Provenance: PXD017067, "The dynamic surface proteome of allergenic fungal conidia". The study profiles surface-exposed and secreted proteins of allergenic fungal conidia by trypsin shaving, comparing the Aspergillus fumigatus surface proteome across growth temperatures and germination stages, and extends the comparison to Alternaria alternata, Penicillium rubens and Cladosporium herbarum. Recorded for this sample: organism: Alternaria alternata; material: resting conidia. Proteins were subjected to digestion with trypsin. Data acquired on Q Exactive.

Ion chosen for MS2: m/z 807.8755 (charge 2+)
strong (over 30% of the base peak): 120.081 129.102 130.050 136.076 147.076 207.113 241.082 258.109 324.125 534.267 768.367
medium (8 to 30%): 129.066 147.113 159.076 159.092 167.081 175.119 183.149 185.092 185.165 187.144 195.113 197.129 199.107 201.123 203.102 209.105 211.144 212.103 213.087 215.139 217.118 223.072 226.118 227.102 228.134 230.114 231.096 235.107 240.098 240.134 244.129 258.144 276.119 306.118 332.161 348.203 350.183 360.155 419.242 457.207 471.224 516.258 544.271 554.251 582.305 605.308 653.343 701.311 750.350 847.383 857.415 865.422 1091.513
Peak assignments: 147.08 [y_1], 276.12 [y_2], 847.38 [y_7], 235.11 [b_2], 332.16 [b_3], 582.31 [b_5], 653.34 [b_6], 768.37 [b_7], 865.42 [b_8], 1091.51 [b_10], 129.07 [y_1-H2O], 130.05 [y_1-NH3], 258.11 [y_2-H2O], 750.35 [b_7-H2O], 207.11 [a_2], 183.15 [int(PI-CO)], 185.09 [int(DP-CO)], 195.11 [int(PP)], 199.11 [int(PE-CO)], 203.10 [int(TE-CO)], 209.11 [int(HA)], 211.14 [int(PI)], 213.09 [int(DP)], 227.10 [int(PE)], 231.10 [int(TE)], 348.20 [int(PIH)], 419.24 [int(APIH)], 471.22 [int(PPEF)], 534.27 [int(PIHAD)], 701.31 [int(PPEFTE)], 120.08 [immonium F], 136.08 [immonium Y]
Call: YAPIHADPPEFTEQ 0.99
Modifications: none; Chemical formula: C74H103N17O24; Precursor error: +0.2 ppm; From protein: ATP synthase subunit beta (AA0117_g4735, A0A177DF81); Protein positions: 151-164; Precursor neutral mass: 1613.736 Da; Order not shown by the fragments: Y1-A2, I4-H5, P9-E10, F11-T12